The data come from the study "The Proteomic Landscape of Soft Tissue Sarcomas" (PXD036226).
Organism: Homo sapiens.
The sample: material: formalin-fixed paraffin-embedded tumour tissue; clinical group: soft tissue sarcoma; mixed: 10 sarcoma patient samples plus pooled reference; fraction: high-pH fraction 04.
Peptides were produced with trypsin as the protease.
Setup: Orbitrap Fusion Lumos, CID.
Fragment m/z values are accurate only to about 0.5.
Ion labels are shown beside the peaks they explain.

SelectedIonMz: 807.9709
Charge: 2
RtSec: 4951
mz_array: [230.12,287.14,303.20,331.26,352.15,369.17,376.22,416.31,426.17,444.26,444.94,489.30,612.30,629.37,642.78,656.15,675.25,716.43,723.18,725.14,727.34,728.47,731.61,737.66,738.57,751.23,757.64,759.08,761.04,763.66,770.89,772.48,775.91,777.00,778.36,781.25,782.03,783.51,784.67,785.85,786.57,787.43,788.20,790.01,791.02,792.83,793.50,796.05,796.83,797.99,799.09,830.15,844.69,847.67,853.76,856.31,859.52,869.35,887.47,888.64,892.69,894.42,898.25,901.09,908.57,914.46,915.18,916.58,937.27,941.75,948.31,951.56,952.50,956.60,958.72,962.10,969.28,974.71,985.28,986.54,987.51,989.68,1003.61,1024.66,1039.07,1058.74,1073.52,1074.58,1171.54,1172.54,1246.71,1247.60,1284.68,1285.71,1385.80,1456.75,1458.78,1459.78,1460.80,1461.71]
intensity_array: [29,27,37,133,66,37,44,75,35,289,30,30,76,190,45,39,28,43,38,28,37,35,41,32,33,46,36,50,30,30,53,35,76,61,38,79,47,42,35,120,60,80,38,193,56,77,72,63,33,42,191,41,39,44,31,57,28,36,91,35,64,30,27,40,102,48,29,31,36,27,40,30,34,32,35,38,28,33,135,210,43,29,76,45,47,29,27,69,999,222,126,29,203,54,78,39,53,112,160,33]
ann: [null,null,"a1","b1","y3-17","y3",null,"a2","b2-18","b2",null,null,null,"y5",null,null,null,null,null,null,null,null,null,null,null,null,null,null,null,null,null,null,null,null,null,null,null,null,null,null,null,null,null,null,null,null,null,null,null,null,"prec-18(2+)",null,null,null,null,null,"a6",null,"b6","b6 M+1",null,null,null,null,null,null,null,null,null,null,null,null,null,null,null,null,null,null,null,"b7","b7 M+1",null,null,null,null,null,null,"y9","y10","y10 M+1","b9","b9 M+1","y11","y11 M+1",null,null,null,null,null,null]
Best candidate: (tmt)-TLPAFQVPYPPR
Confidence: very strong, 99%
Lower-ranked matches: nothing close
Theoretical neutral mass: 1613.9133 Da
Precursor mass error: +8.7 ppm
Matched intensity: 45%
Bonds covered: 6 of 11
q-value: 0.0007
Species: Homo sapiens
Observed mass: 1613.927 Da